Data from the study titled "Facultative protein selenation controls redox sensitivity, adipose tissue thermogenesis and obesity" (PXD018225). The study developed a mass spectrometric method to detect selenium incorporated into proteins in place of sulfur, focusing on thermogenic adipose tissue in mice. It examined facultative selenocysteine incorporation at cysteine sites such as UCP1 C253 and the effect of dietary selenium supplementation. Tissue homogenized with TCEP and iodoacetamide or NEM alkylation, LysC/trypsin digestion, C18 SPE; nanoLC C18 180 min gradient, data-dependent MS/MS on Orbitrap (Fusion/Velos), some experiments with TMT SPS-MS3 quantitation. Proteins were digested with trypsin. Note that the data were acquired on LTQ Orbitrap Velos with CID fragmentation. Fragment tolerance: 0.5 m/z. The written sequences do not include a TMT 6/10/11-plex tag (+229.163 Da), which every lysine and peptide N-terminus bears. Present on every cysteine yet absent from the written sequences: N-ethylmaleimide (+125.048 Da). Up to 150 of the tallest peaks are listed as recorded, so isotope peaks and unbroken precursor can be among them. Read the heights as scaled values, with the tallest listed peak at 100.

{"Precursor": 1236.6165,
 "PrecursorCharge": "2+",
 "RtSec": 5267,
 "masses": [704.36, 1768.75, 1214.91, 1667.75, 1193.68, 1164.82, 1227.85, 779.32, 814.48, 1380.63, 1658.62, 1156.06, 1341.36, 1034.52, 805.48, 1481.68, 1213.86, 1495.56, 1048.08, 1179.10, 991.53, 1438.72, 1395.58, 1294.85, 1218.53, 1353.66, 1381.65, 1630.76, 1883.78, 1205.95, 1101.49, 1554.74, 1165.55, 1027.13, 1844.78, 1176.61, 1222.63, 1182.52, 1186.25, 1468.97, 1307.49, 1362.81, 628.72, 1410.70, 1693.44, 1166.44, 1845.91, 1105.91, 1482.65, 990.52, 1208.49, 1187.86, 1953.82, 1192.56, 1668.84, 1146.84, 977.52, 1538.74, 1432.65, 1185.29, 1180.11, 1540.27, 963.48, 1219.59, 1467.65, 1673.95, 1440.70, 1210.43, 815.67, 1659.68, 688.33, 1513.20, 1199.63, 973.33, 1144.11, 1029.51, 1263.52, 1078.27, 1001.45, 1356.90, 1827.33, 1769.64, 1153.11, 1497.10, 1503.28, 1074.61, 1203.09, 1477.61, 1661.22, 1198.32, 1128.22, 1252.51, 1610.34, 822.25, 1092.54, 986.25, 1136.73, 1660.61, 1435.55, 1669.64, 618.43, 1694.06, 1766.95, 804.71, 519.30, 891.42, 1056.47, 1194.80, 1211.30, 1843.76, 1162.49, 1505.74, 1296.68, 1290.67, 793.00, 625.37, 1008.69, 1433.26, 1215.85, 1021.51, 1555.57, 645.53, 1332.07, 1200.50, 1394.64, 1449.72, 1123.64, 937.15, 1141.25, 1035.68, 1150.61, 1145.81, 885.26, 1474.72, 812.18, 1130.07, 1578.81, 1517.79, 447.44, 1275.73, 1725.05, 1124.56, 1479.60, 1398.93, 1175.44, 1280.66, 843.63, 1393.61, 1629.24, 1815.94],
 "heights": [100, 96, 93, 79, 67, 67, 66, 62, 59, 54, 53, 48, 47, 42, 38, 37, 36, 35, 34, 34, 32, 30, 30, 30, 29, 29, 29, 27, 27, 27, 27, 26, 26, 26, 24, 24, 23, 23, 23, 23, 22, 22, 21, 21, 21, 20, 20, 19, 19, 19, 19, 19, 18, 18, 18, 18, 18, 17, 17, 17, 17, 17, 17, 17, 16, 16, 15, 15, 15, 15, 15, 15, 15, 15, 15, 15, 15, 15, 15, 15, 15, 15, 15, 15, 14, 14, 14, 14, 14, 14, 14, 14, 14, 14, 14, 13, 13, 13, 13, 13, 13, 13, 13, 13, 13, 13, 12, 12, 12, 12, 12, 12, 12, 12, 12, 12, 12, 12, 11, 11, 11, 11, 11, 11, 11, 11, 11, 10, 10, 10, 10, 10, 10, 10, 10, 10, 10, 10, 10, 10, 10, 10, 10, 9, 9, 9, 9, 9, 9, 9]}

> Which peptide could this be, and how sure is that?
EVMDTWTSQMGYPVVTVSGR
Probability: 99%

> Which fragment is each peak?
y5 519.30 | y6 618.43 | b4 704.36 | b5 805.48 | y8 814.48 | y8 iso1 815.67 | a6 963.48 | b6-H2O 973.33 | y9 977.52 | b6 991.53 | y10 1034.52 | y10 iso1 1035.68 | b7 1092.54 | y11 1165.55 | y11 iso1 1166.44 | parent-H2O^2 1227.85 | b9-NH3 1290.67 | b9 1307.49 | y13 1380.63 | y13 iso1 1381.65 | b10 1438.72 | b11-H2O 1477.61 | y14 1481.68 | y14 iso1 1482.65 | b11 1495.56 | b12 1658.62 | b12 iso1 1659.68 | y15 1667.75 | y15 iso1 1668.84 | y16 1768.75 | y16 iso1 1769.64 | y17 1883.78 | b15 1953.82

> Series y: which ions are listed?
y5, y6, y8, y9, y10, y11, y13, y14, y15, y16 and y17.